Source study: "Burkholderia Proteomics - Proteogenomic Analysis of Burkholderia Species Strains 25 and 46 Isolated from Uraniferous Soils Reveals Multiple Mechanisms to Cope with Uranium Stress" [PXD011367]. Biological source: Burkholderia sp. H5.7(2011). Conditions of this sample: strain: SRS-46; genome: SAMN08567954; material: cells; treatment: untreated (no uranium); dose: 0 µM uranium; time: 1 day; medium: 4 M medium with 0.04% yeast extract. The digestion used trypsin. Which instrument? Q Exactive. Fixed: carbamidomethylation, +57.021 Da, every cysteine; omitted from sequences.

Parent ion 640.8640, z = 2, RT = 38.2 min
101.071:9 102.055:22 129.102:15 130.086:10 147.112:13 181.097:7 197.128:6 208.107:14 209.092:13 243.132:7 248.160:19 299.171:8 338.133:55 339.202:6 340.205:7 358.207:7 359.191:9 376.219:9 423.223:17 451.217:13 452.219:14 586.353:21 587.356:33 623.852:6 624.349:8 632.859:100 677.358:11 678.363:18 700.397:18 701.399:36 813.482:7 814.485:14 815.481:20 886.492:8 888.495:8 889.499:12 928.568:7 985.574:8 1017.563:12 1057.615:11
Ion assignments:
147.112 y1 +K
248.160 y2 +T
376.219 y3 +Q
586.353 y5 +PL
700.397 y6 +N
813.482 y7 +I
129.102 y1-H2O
130.086 y1-NH3
358.207 y3-H2O
359.191 y3-NH3
208.107 b2-H2O
209.092 b2-NH3
338.133 b3-NH3
451.217 b4-NH3
677.358 b6-H2O
101.071 a1
339.202 int(PLQ)
102.055 E immonium
Top hit: QPELINPLQTK (very high, 99%)
Mods: none; Formula: C57H97N15O18; Calculated monoisotopic mass: 1279.7136 Da; Bonds covered: 6 of 10; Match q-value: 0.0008; Neutral mass: 1279.713 Da